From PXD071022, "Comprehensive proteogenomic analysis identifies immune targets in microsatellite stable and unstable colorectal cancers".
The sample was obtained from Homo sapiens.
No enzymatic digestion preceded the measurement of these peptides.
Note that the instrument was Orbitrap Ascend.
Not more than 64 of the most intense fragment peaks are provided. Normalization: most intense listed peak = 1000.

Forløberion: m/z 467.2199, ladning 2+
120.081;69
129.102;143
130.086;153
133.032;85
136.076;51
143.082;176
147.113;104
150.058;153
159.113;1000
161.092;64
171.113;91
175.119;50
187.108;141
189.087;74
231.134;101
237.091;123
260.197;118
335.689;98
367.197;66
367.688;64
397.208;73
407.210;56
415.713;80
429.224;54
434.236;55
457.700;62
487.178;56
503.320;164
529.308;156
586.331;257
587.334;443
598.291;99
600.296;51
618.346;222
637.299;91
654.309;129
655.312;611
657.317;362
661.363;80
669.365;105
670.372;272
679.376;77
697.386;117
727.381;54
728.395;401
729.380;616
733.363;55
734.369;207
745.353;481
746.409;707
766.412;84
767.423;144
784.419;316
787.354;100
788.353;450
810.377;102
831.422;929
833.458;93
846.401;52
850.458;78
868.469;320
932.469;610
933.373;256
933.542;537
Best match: STSGSFGYK - fairly high, 90%
Modified residues: none
Monoisotopic mass: 932.4240 Da
Explained intensity: 10%
Bond coverage: 4 of 8
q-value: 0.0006
Observed mass: 932.425 Da
Residues whose order the peaks leave open: S3-F6, G7-Y8
Fragment matches:
imm(F): 120.081
y1-H2O: 129.102
y1-NH3: 130.086
imm(Y): 136.076
y1: 147.113
a2: 161.092
b2: 189.087
y3: 367.197
y7: 745.353
y8: 846.401